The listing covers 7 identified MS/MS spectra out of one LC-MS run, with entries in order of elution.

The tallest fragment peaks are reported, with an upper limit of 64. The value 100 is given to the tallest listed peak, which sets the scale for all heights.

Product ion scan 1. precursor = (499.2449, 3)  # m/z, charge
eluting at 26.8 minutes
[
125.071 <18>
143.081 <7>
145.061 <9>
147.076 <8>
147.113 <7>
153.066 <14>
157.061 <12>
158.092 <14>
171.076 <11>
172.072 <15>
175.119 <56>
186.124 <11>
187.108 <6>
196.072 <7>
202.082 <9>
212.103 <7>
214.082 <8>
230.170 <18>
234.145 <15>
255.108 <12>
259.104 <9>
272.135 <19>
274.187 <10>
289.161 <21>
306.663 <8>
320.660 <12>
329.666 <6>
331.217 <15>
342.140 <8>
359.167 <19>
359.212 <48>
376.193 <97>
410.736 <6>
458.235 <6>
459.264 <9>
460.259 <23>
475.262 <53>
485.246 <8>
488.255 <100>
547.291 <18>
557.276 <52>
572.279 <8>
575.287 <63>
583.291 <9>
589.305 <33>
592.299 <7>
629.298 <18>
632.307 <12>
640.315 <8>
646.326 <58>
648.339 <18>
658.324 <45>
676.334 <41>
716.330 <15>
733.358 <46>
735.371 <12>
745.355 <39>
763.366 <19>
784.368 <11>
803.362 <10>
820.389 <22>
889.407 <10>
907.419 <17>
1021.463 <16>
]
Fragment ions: y1 (175.119), y2 (289.161), y3 (376.193), y4 (475.262), y5 (589.305), y6 (646.326), y7 (733.358), y8 (820.389), b1 (359.212), b2 (488.255), b3 (575.287), b4 (676.334), b5 (763.366), b7 (907.419), b8 (1021.463), y1-NH3 (158.092), y2-NH3 (272.135), y3-NH3 (359.167), y4-NH3 (458.235), y5-NH3 (572.279), y6-NH3 (629.298), y7-NH3 (716.330), y8-NH3 (803.362), b3-H2O (557.276), b4-H2O (658.324), b5-H2O (745.355), b7-H2O (889.407), a1 (331.217), a2 (460.259), a3 (547.291), a4 (648.339), a5 (735.371), internal-SG (145.061), internal-GN (172.072), internal-VS (187.108), internal-SN (202.082), internal-SGN (259.104), intact tag (230.170)
Match: (tmt)-EESTSSGNVSNR, probability 99%
Formula: C55[13C]4H99N18[15N]O26; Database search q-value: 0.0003; From protein: Transcription elongation factor A protein 1 (TCEA1, P23193)

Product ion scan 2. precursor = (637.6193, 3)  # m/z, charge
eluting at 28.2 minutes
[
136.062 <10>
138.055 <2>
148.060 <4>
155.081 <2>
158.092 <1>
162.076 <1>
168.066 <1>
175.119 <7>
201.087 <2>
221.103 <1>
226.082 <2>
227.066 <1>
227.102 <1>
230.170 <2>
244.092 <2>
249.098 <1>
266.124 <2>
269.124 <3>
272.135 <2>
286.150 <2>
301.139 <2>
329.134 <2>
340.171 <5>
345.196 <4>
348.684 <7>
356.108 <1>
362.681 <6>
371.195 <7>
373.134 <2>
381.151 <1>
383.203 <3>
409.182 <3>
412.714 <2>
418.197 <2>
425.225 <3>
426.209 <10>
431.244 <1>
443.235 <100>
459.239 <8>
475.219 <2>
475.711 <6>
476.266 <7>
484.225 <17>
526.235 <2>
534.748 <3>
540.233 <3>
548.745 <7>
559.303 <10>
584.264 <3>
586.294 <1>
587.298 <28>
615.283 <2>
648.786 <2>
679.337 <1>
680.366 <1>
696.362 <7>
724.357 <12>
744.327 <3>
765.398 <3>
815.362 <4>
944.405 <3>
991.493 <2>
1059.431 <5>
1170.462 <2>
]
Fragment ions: y1 (175.119), y4 (443.235), y6 (615.283), y7 (744.327), y8 (815.362), y9 (944.405), y10 (1059.431), b1 (345.196), b2 (459.239), b3 (587.298), b4 (724.357), b4++ (362.681), b6++ (484.225), b7++ (548.745), b8++ (584.264), b9++ (648.786), y1-NH3 (158.092), y2-NH3 (272.135), y4-H2O (425.225), y4-NH3 (426.209), y11-NH3 (1170.462), b5-NH3++ (418.197), b6-H2O++ (475.219), b6-NH3++ (475.711), b7-NH3++ (540.233), a2 (431.244), a3 (559.303), a4 (696.362), internal-PG (155.081), internal-EA (201.087), internal-QD (244.092), internal-QH (266.124), internal-PGN (269.124), internal-QDE (373.134), internal-HQD (381.151), intact tag (230.170)
Match: (tmt)-DNQHQDEAEGDPGNR, probability 99%
Formula: C72[13C]4H116N25[15N]O32; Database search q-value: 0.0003; From protein: Golgi integral membrane protein 4 (GOLIM4, O00461)

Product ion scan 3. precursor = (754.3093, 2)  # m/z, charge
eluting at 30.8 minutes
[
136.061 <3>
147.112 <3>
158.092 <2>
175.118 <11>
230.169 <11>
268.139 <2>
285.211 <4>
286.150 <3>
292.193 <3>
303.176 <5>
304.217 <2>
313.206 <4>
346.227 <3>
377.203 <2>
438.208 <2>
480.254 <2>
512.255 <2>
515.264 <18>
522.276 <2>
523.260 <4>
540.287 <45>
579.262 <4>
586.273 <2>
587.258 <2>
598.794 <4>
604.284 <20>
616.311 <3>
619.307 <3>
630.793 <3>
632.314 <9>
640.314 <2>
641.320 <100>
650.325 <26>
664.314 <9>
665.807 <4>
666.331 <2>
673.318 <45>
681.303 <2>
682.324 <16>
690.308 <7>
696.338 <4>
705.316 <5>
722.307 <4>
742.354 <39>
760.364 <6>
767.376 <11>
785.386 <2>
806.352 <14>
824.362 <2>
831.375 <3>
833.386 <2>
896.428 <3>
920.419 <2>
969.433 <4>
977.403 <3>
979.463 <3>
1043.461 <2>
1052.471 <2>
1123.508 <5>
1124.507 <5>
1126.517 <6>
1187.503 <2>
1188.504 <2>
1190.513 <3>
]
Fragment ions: y1 (175.118), y2 (303.176), y5 (604.284), b1 (377.203), b3 (579.262), y1-NH3 (158.092), y2-NH3 (286.150), y5-CH4SO (540.287), y5-NH3 (587.258), y8-H3PO4 (831.375), b3-CH4SO (515.264), b4-CH4SO (616.311), b6-H3PO4 (806.352), p-H3PO4++ (705.316), p-CH4SO++ (722.307), intact tag (230.169)
Match: (tmt)-M(ox)SDTGS(ph)PGM(ox)QR, probability 90%; or (tmt)-M(ox)SDT(ph)GSPGM(ox)QR, probability 10%
Formula: C52[13C]4H96N16[15N]O25PS2; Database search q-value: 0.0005; From protein: Kinesin-like protein KIF1B (KIF1B, O60333)

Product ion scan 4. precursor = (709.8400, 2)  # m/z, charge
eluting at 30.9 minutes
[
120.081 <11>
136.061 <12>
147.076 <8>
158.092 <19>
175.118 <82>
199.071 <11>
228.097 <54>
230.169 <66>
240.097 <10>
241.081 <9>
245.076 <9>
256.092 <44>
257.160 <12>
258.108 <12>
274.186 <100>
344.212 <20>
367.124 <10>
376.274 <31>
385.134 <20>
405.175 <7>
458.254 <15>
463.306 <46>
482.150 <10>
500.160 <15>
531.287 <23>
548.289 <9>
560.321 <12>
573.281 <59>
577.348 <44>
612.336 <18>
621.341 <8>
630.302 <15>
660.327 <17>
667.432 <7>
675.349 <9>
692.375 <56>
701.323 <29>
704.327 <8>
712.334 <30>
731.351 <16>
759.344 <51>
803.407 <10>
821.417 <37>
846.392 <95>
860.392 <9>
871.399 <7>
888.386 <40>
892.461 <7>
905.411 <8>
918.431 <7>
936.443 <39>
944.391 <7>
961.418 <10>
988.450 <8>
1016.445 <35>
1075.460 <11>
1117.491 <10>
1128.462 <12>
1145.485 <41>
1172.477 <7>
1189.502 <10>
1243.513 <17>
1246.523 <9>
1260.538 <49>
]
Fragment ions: y1 (175.118), y2 (274.186), y4 (531.287), y5 (660.327), y7 (846.392), y8 (961.418), y9 (1075.460), b1 (344.212), b2 (458.254), b3 (573.281), b4 (630.302), b5 (759.344), b6 (888.386), b7 (1016.445), b8 (1145.485), y1-NH3 (158.092), y2-NH3 (257.160), y8-NH3 (944.391), b8-NH3 (1128.462), a5 (731.351), a6 (860.392), a7 (988.450), a8 (1117.491), p-NH3++ (701.323), internal-EQ-H2O (240.097), internal-EQ (258.108), intact tag (230.169)
Match: (tmt)-NNDGEEQEVR, probability 99%
Formula: C53[13C]4H92N17[15N]O24; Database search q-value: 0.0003; From protein: Golgi integral membrane protein 4 (GOLIM4, O00461)

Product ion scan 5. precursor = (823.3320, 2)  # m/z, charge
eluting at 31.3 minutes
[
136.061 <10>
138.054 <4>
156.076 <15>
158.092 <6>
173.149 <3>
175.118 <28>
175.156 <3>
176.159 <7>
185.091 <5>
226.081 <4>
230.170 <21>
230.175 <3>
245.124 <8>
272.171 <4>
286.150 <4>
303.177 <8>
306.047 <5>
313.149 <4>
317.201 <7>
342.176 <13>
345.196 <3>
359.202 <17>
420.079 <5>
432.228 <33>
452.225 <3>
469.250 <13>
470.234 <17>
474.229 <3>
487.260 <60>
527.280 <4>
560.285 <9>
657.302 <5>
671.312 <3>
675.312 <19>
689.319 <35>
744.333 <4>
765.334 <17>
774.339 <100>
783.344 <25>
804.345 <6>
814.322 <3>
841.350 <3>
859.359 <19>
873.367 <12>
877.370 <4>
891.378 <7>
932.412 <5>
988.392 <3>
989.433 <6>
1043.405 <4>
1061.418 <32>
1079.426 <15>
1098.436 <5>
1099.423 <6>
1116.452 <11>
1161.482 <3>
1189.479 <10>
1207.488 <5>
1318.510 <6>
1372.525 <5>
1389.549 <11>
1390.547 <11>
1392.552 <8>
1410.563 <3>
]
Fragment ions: y1 (175.118), y3 (359.202), y4 (487.260), y6 (689.319), y7 (804.345), b1 (317.201), b2 (432.228), b3 (560.285), b4 (675.312), y1-NH3 (158.092), y2-NH3 (245.124), y3-NH3 (342.176), y4-H2O (469.250), y4-NH3 (470.234), y6-H2O (671.312), y8-H3PO4 (873.367), y9-H3PO4 (988.392), y10-H3PO4 (1116.452), b4-H2O (657.302), b5-H3PO4 (744.333), b6-H3PO4 (859.359), b8-H3PO4 (1061.418), b9-H3PO4 (1189.479), p-H3PO4++ (774.339), p-H2O++ (814.322), internal-PS (185.091), internal-QPS (313.149), intact tag (230.170)
Match: (tmt)-SDQDS(ph)DSDQPSR, probability 99%
Formula: C57[13C]4H98N18[15N]O32P; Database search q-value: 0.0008; From protein: RNA polymerase-associated protein CTR9 homolog (CTR9, Q6PD62)

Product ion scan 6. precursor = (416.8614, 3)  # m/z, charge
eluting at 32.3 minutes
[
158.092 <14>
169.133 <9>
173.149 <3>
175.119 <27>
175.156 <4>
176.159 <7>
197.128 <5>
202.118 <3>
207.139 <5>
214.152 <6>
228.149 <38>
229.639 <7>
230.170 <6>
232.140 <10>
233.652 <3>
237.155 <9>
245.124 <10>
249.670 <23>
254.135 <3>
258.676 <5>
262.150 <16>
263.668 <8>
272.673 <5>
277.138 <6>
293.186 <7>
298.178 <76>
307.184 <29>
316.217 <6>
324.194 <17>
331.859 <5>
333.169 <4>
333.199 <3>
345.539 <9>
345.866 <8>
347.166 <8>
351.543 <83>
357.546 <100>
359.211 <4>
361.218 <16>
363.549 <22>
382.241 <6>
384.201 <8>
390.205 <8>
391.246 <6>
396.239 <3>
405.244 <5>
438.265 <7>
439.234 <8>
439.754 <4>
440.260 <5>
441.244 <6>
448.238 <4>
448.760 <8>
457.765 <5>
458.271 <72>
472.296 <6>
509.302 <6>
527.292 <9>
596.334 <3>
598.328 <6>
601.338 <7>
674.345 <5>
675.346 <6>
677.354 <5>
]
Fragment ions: y1 (175.119), y2 (262.150), y3 (361.218), y4 (458.271), y4++ (229.639), b2++ (277.138), y1-NH3 (158.092), y2-NH3 (245.124), y4-H2O (440.260), y4-NH3 (441.244), y5-H3PO4 (527.292), y6-H3PO4 (598.328), b2-H3PO4++ (228.149), b3-H3PO4++ (263.668), b4-H3PO4++ (347.166), p-H3PO4+++ (384.201), intact tag (230.170)
Match: (tmt)-S(ph)RAS(ph)PVSR, probability 99%
Formula: C42[13C]4H84N15[15N]O20P2; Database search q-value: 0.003; From protein: Serine/arginine repetitive matrix protein 2 (SRRM2, Q9UQ35)

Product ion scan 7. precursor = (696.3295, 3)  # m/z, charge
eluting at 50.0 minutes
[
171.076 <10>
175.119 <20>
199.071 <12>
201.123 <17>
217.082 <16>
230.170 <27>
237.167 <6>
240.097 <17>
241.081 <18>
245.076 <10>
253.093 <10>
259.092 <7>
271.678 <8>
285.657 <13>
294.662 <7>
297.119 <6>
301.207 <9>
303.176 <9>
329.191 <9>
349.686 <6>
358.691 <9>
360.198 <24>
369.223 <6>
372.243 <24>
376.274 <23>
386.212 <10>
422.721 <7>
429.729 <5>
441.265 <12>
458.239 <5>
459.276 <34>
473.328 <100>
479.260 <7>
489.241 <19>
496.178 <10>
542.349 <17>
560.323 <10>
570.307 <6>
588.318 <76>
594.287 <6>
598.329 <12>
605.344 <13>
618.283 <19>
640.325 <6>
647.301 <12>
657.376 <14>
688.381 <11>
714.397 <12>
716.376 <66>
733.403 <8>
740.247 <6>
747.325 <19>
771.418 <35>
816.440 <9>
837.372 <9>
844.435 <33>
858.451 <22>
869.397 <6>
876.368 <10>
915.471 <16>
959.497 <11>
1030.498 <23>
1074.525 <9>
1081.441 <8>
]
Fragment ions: y1 (376.274), y2 (473.328), y2++ (237.167), y3 (640.325), y6 (869.397), b1 (301.207), b2 (372.243), b3 (459.276), b4 (588.318), b5 (716.376), b6 (844.435), b7 (915.471), b8 (1030.498), y3-H3PO4 (542.349), y3-H3PO4++ (271.678), y4-H3PO4 (657.376), y4-H3PO4++ (329.191), y5-H3PO4 (714.397), y6-H3PO4 (771.418), y6-H3PO4++ (386.212), y7-H3PO4 (858.451), y7-H3PO4++ (429.729), y8-H3PO4 (959.497), y9-H3PO4 (1074.525), b3-H2O (441.265), b4-H2O (570.307), a4 (560.323), a5 (688.381), a6 (816.440), internal-SE-H2O (199.071), internal-SE (217.082), intact tag (230.170)
Match: (tmt)-AASEQQADTSGGDS(ph)PK(tmt), probability 99%
Formula: C76[13C]8H138N21[15N]2O36P; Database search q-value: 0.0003; From protein: Forkhead box protein K1 (FOXK1, P85037)

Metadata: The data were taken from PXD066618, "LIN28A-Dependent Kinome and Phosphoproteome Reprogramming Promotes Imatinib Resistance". Taxon: Homo sapiens. SP3 cleanup, LysC/trypsin digestion, TMT-11plex labelling with pervanadate-treated pTyr booster channel; SH2-superbinder pTyr enrichment then Ti4+-IMAC pSer/pThr enrichment; high-pH reversed-phase fractionation; nanoLC C18 on a Q Exactive Plus in DDA mode. Recorded for this sample: material: cells; medium: IMDM with GlutaMAX and 10% fetal bovine serum; extract: pSer/pThr phosphopeptides (Ti4+-IMAC). The proteins underwent trypsin digestion. Instrument used: Q Exactive Plus. Fragmentation used: HCD.